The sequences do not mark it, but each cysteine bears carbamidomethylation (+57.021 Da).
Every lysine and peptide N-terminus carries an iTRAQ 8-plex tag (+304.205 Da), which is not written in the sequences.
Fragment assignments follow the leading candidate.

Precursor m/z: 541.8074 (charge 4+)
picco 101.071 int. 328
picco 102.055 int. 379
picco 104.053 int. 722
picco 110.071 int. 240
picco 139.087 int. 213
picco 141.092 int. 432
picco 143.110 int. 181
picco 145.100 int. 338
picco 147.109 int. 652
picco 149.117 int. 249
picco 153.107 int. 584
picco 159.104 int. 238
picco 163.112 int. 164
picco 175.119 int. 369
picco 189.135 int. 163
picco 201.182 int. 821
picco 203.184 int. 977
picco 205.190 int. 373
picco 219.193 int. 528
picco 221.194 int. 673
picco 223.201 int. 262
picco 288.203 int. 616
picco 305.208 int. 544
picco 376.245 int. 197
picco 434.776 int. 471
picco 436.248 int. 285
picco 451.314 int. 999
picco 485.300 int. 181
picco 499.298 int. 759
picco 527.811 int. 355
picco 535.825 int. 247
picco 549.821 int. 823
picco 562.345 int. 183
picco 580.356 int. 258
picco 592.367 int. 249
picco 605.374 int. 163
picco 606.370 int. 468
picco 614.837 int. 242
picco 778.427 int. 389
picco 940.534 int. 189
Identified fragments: y1 +K (451.314), y2 +E (580.356), b1 +M (436.248), b2²⁺ +K (434.776), b3²⁺ +E (499.298), b4²⁺ +T (549.821), y2-H2O (562.345), immonium Q (101.071), immonium E (102.055), immonium M (104.053), tag ion (305.208)
Best hit: MKETIMNQEK
Confidence in the match: confident
PTMs: only the fixed ones; Theoretical neutral mass: 2163.2160 Da; Precursor mass error: -7.1 ppm; Backbone bonds with an ion: 6 of 9; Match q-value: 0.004; Order not shown by the fragments: I5-Q8

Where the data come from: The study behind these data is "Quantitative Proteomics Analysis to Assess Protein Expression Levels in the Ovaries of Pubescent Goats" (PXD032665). Sampled organism(s): Capra hircus. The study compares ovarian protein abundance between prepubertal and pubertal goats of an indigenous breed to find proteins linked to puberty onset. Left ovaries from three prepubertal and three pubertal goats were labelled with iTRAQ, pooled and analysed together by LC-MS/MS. Sample details: strain: Anhui white goat; material: ovary; itraq mix: prepubertal and pubertal ovaries. The peptides result from digestion with trypsin. Source instrument: Q Exactive HF.